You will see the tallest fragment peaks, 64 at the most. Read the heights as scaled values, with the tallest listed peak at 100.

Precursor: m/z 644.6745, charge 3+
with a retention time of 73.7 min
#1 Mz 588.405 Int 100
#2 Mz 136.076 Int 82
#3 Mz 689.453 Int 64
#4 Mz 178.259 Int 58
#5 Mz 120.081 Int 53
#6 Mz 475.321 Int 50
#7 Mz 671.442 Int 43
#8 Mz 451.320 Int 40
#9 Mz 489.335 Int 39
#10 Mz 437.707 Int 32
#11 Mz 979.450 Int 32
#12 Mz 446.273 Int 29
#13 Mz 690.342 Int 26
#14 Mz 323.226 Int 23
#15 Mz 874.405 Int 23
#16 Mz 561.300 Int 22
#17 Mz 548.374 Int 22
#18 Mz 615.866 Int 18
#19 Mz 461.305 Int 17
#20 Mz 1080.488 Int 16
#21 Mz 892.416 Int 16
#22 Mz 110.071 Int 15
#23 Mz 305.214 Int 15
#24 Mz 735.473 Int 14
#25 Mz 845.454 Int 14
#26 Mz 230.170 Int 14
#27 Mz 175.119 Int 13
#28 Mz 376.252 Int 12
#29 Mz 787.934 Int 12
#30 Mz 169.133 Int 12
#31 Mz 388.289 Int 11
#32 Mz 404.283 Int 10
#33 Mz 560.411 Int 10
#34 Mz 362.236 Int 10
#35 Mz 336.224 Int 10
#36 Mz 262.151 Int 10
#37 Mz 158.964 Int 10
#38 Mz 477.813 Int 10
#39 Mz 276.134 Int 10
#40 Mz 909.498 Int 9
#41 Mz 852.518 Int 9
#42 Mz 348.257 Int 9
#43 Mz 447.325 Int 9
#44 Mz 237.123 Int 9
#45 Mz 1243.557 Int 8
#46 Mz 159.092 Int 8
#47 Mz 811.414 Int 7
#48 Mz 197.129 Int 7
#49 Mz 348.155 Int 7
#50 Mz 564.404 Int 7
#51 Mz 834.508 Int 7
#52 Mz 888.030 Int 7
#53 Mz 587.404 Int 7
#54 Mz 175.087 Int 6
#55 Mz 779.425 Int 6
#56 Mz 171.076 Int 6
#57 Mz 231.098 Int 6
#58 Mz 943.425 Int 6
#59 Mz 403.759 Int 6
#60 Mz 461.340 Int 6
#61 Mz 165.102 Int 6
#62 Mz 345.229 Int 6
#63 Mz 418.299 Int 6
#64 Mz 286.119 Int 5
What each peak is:
| m/z | ion |
|---|---|
| 175.12 | y1 |
| 262.15 | y2 |
| 446.27 | y4 |
| 561.30 | y5 |
| 690.34 | y6 |
| 892.42 | y7 |
| 979.45 | y8 |
| 1080.49 | y9 |
| 1243.56 | y10 |
| 362.24 | b1 |
| 475.32 | b2 |
| 588.41 | b3 |
| 689.45 | b4 |
| 852.52 | b5 |
| 874.41 | y7-H2O |
| 437.71 | y7-H2O^2 |
| 671.44 | b4-H2O |
| 834.51 | b5-H2O |
| 447.33 | a2 |
| 560.41 | a3 |
| 136.08 | immonium Y |
| 159.09 | immonium W |
| 305.21 | tag ion |
Sequences that fit:
- [TMTpro]-GLLTYTSW[Oxidation]EDALSR (confidence 90%)
Mods: a TMTpro tag on the N-terminus and oxidation on W8
Precursor error: +2.9 ppm
Matched intensity: 53%
Source protein: NADH-ubiquinone oxidoreductase 75 kDa subunit, mitochondrial (Ndufs1, Q91VD9)
Residues: 312-325
Protein's organism: Mus musculus
Neutral mass: 1931.002 Da
Order not fixed by the main ion series: A11-L12

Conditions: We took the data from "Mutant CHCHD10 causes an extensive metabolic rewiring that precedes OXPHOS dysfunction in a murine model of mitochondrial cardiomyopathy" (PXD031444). Sample source (organism): Mus musculus. Recorded for this sample: material: heart. Protein digestion was performed with trypsin. For these measurements the instrument was Orbitrap Fusion Lumos and fragmentation was done by HCD.